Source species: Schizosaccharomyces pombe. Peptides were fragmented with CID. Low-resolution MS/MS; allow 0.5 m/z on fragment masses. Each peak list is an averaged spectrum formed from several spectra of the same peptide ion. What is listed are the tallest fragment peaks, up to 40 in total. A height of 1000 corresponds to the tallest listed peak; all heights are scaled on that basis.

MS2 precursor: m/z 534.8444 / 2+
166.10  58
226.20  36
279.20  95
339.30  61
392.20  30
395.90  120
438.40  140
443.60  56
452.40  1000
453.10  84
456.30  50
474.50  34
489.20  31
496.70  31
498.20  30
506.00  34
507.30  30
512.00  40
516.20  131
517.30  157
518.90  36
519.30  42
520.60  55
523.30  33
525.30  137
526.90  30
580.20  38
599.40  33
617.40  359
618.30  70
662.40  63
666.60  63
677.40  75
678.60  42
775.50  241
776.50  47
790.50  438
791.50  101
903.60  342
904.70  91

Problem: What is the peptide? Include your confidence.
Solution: {"KPLLPQILF": "very high, 99%"}

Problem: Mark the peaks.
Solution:
166.10  y1
226.20  b2
279.20  y2
339.30  b3
392.20  y3
395.90  b7^2
452.40  b4
599.40  y5-H2O
617.40  y5
618.30  y5 M+1
677.40  b6
678.60  b6 M+1
790.50  b7
791.50  b7 M+1
903.60  b8
904.70  b8 M+1